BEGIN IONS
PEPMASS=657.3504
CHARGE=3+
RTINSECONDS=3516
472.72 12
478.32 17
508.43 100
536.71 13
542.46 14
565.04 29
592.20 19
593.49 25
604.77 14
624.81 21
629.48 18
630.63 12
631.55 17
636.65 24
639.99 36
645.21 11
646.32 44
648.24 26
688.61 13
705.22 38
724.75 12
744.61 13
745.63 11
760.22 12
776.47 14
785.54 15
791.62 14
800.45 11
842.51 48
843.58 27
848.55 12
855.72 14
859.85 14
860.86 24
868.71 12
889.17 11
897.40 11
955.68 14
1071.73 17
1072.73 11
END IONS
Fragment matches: {"472.72": "b8²⁺", "478.32": "y8²⁺", "508.43": "b9²⁺", "542.46": "b4-H2O", "565.04": "b10²⁺", "593.49": "b11²⁺", "631.55": "b5", "688.61": "y5", "785.54": "y6", "791.62": "b14²⁺", "842.51": "y7", "843.58": "y7 13C", "855.72": "b15²⁺", "955.68": "y8"}
Potential peptides:
- [+57.0215]-RQFAAQANAIGPWIQNK [likely]
Neutral mass: 1969.029 Da

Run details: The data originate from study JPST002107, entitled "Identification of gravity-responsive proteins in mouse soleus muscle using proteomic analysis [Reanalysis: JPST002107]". Sample origin: Mus musculus. Recorded for this sample: strain: C57BL/6J; material: soleus muscle; treatment: hindlimb unloading. The proteins were cleaved with trypsin. Tandem mass spectra were obtained on LTQ Orbitrap Elite. Fragment m/z values are accurate only to about 0.5.